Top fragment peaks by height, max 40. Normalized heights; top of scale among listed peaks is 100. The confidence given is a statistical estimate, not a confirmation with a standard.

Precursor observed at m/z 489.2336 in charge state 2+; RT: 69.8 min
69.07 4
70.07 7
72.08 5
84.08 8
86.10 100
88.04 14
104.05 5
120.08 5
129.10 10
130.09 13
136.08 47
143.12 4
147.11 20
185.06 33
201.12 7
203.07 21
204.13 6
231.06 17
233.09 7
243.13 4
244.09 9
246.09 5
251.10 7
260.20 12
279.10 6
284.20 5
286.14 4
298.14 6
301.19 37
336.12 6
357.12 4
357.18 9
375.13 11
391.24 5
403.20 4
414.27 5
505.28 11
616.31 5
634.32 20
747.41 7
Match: DDIENMIK (confident)
Modified residues: none; Error: -0.9 ppm; Explained intensity: 60%; Backbone bonds with an ion: 6 of 7; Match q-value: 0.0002; Species: Dicentrarchus labrax; Neutral mass: 976.453 Da
Matched peaks:
86.10 immonium L/I
203.07 a(2)
147.11 y(1)
634.32 y(5)
231.06 b(2)
88.04 a(1)
130.09 y(1)-NH3
260.20 y(2)
505.28 y(4)
375.13 int(ENM)
129.10 y(1)-H2O
244.09 int(EN)
357.18 int(IEN)
84.08 immonium K-NH3
747.41 y(6)
616.31 y(5)-H2O
391.24 y(3)
246.09 int(NM)
104.05 immonium M
243.13 int(IE)
357.12 int(ENM-H2O)

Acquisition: This one is from Dicentrarchus labrax. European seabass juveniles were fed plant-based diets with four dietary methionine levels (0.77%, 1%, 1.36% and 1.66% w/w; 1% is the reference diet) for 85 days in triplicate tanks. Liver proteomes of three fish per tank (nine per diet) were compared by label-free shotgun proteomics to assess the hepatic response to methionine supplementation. The sample: material: liver; time: 85 days of feeding. The protease here was trypsin. Acquisition instrument: Q Exactive.